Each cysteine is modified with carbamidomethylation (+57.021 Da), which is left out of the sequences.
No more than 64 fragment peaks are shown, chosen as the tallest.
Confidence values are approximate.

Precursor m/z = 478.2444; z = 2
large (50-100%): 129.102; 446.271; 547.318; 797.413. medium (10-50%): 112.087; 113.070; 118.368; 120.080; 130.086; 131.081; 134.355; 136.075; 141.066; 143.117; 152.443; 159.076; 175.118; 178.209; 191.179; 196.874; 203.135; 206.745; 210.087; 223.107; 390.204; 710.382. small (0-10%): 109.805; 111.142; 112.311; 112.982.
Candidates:
1. GTSYTGTIR: very strong, 99%
Elemental formula: C40H66N12O15; Monoisotopic mass: 954.4771 Da; Share of listed intensity explained: 57%; Backbone bonds with an ion: 5 of 8; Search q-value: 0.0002; Species: Flavobacterium johnsoniae; Neutral mass: 954.474 Da; Residues the ladder does not order: G1-T2, G6-I8
Fragment ions:
547.318  y5
797.413  y7
446.271  y4
710.382  y6
390.204  y7-H2O++
136.075  immonium Y
131.081  a2
175.118  y1
141.066  b2-H2O
159.076  b2
112.087  immonium R-NH3

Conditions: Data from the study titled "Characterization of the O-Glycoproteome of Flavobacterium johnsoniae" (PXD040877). The sample was taken from Flavobacterium johnsoniae UW101. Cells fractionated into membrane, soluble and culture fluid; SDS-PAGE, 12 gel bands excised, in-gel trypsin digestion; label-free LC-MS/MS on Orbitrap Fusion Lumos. Sample conditions: strain: UW101; extract: SDS-PAGE gel bands, trypsin digest. The proteins had been digested by trypsin. For these measurements the instrument was Orbitrap Fusion Lumos.